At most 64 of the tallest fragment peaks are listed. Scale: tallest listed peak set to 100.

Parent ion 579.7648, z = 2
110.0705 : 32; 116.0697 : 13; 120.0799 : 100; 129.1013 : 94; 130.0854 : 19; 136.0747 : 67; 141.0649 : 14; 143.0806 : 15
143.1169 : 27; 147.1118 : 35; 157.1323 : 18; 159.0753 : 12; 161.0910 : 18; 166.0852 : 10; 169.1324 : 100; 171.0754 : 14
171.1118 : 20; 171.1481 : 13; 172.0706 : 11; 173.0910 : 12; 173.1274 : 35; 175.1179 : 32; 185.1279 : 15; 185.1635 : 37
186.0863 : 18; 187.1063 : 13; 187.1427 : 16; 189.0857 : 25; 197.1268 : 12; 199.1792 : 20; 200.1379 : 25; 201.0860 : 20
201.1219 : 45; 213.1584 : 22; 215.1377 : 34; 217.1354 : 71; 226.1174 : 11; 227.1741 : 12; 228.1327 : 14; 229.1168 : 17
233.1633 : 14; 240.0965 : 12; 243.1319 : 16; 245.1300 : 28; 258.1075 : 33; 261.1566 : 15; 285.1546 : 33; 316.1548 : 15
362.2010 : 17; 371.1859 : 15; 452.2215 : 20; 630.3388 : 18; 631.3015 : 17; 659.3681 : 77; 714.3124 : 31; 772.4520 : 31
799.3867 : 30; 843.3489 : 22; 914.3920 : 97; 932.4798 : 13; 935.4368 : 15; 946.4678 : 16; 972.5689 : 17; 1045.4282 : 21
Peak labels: y1 175.1179 | y3 452.2215 | y5 714.3124 | y6 843.3489 | y7 914.3920 | y8 1045.4282 | b2 245.1300 | a2 217.1354 | imm F 120.0799 | imm Y 136.0747
Sequence: LMAEFDNYR - 99%
PTMs: none
Molecular formula: C51H75N13O16S
Precursor mass error: -2.2 ppm
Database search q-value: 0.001
Neutral mass: 1157.515 Da
Order not shown by the fragments: F5-D6, N7-Y8

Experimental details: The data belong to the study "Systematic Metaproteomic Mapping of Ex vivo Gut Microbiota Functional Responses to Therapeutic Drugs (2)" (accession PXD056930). Sample conditions: organism: human gut metagenome; material: feces (ex vivo cultured gut microbiota). The peptides come from proteins digested with trypsin. Fragmentation: HCD; instrument: Orbitrap Exploris 480.